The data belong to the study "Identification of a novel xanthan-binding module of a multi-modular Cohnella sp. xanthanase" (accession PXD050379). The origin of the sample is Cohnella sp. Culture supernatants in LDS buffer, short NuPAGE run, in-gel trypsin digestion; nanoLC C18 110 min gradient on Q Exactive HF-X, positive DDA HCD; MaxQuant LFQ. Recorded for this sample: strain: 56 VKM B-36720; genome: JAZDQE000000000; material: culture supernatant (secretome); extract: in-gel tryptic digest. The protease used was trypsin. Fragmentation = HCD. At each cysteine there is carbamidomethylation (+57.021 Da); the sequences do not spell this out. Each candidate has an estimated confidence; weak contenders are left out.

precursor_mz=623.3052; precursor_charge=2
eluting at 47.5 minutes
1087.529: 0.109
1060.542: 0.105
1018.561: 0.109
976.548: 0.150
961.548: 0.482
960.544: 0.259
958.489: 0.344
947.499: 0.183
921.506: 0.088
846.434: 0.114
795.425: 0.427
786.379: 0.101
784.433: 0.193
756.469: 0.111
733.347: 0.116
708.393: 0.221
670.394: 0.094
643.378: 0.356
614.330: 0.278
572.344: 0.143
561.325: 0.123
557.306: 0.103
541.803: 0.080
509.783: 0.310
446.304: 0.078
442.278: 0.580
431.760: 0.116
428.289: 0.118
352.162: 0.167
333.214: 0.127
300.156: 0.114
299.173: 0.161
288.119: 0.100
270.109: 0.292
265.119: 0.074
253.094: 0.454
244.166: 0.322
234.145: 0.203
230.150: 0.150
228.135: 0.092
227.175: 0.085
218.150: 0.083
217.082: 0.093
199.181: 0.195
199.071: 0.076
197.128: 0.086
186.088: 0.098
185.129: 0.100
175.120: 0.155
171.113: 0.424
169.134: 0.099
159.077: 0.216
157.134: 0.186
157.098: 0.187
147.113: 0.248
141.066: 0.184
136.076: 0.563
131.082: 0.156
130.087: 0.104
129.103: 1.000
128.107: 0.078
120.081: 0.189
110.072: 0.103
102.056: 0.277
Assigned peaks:
m/z 147.113: y1
m/z 234.145: y2
m/z 333.214: y3
m/z 561.325: y5
m/z 708.393: y6
m/z 795.425: y7
m/z 958.489: y8
m/z 1087.529: y9
m/z 159.077: b2
m/z 288.119: b3
m/z 129.103: y1-H2O
m/z 130.087: y1-NH3
m/z 428.289: y4-H2O
m/z 141.066: b2-H2O
m/z 270.109: b3-H2O
m/z 131.082: a2
m/z 102.056: imm E
m/z 120.081: imm F
m/z 136.076: imm Y
Peptide candidates:
1. ASEYSFDIVSK, 99%
Theoretical neutral mass: 1244.5925 Da | Intensity explained: 39% | Bonds covered: 8 of 10 | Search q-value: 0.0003 | Protein: Nucleotide-binding protein KB449_14280 (KB449_14280, A0ABT6TH32) | Residues whose order the peaks leave open: A1-S2, D7-I8